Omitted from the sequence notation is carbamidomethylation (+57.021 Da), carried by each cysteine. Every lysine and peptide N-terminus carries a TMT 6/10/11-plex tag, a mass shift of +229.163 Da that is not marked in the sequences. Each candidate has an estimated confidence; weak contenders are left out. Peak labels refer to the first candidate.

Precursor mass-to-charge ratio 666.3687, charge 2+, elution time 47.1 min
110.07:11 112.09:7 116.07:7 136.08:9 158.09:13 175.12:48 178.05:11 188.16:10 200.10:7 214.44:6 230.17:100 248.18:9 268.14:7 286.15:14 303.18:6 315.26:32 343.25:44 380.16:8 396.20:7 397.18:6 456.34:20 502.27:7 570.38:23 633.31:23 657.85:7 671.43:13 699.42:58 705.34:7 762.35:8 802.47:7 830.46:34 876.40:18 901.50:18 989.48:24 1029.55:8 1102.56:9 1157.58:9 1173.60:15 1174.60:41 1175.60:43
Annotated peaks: 112.09: imm R-NH3, 158.09: y1-NH3, 175.12: y1, 200.10: internal AQ, 230.17: tag ion, 286.15: y2-NH3, 303.18: y2, 315.26: a1, 343.25: b1, 456.34: b2, 502.27: y4, 570.38: b3, 633.31: y5, 657.85: precursor-NH3++, 671.43: a4, 699.42: b4, 762.35: y6, 802.47: a5, 830.46: b5, 876.40: y7, 901.50: b6, 989.48: y8, 1029.55: b7
Best match: LLNEMAQQR [confident, 99%]
Chemical formula: C53[13C]4H99N16[15N]O17S | Mass error: -0.1 ppm | Explained intensity: 72% | Neutral mass: 1330.723 Da | Order not fixed by the main ion series: none

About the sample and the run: The protein sample was treated with trypsin for digestion.